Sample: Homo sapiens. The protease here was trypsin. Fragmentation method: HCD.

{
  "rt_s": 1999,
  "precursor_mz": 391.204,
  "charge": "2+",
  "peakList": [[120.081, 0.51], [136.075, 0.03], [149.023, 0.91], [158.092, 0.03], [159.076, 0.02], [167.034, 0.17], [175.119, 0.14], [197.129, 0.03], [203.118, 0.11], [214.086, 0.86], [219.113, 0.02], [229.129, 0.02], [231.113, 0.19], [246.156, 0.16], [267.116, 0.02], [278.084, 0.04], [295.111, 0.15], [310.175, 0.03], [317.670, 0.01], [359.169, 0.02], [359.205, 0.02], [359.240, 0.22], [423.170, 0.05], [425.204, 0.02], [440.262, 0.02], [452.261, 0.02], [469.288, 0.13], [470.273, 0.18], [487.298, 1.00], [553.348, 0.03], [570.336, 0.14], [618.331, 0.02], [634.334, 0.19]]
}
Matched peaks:
y1: 175.12
y2: 246.16
y3: 359.24
y4: 487.30
y5: 634.33
y5++: 317.67
b2: 295.11
b3: 423.17
y1-NH3: 158.09
y2-NH3: 229.13
y4-H2O: 469.29
y4-NH3: 470.27
y5-CH4SO: 570.34
b2-CH4SO: 231.11
b3-CH4SO: 359.17
a2: 267.12
precursor-CH4SO++: 359.21
immonium F: 120.08
Ranked matches:
- FM[+15.9949]QLAR	50%
- FM[+15.9949]QIAR	50%
Leucine and isoleucine cannot be told apart here.